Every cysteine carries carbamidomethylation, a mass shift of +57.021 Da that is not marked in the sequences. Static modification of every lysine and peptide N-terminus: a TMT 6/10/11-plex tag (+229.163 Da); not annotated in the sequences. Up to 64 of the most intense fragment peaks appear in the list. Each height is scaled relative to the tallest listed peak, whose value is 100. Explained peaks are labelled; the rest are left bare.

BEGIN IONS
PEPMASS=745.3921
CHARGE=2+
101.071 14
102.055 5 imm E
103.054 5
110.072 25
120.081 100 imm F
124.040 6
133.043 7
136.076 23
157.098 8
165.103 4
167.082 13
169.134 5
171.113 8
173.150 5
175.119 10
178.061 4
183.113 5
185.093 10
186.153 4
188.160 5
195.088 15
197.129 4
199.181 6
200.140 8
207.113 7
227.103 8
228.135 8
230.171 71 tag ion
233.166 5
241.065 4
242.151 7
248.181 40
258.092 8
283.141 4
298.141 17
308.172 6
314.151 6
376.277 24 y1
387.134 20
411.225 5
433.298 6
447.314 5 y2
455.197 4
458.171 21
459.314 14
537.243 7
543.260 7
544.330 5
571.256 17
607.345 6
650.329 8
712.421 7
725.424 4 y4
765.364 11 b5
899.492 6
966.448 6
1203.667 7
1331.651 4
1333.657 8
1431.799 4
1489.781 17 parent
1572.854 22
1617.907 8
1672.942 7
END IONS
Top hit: SGFEDMFAK [confident]
Modifications: only the fixed ones; Chemical formula: C62[13C]8H106N12[15N]2O19S; Calculated monoisotopic mass: 1488.7688 Da; Precursor error: +0.5 ppm; Explained intensity: 31%; Source protein: E3 SUMO-protein ligase RanBP2 (RANBP2, P49792); Residues: 1534-1542; Protein's organism: Homo sapiens; Order not shown by the fragments: S1-D5, M6-F7

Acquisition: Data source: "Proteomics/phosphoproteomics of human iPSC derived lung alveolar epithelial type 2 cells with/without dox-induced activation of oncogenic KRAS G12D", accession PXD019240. The material is from Homo sapiens. Sample details: strain: iPSC line with NKX2-1 GFP and SFTPC tdTomato reporters; material: iPSC-derived alveolar epithelial type 2 cells; genotype: doxycycline-inducible KRAS G12D in AAVS1; extract: whole proteome; tmt mix: doxycycline vs vehicle. Proteins were subjected to digestion with trypsin. Tandem mass spectra were obtained on Q Exactive HF-X. The peak lists were processed by MaxQuant, which moves fragments of known charge to their 1+ m/z.